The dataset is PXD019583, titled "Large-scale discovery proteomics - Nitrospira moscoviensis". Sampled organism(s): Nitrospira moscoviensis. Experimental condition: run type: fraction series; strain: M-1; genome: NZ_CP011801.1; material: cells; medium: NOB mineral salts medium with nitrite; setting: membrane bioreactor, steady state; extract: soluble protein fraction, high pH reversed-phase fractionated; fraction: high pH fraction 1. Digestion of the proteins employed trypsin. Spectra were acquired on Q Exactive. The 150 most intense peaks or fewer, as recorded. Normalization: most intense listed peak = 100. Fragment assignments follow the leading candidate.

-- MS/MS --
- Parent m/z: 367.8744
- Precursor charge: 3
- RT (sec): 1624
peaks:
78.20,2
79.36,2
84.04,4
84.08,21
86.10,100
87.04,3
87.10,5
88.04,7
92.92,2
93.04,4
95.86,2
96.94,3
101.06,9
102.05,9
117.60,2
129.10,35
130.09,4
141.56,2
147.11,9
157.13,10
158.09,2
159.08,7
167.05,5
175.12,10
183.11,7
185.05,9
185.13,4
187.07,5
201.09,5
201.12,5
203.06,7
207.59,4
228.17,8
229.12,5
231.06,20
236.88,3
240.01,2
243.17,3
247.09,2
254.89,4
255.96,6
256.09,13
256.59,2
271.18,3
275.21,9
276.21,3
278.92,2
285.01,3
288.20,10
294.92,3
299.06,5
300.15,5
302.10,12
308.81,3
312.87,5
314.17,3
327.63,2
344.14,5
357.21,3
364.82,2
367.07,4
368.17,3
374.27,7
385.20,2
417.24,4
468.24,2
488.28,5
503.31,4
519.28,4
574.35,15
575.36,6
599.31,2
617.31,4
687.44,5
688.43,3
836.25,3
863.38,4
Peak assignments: 147.11 y1 | 275.21 y2 | 374.27 y3 | 503.31 y4 | 574.35 y5 | 687.44 y6 | 229.12 b2 | 344.14 b3 | 599.31 b6 | 129.10 y1-18 | 130.09 y1-17 | 201.12 a2 | 300.15 int. DAL | 302.10 int. DDA | 314.17 int. LAE | 357.21 int. EVK | 385.20 int. ALAE | 84.04 E-18 immonium | 84.08 K-17 immonium | 86.10 L/I immonium | 88.04 D immonium | 102.05 E immonium | 87.10 L/I immonium+i | 276.21 y2+i | 575.36 y5+i | 688.43 y6+i
Possible sequences: {"LDDALAEVKK": "99%"}
Mods: none; Chemical formula: C48H84N12O17; Theoretical neutral mass: 1100.6077 Da; Backbone bonds with an ion: 8 of 9; Protein: Uncharacterized protein (NITMOv2_3620, A0A0K2GHC3); Position in protein: 60-69; Species: Nitrospira moscoviensis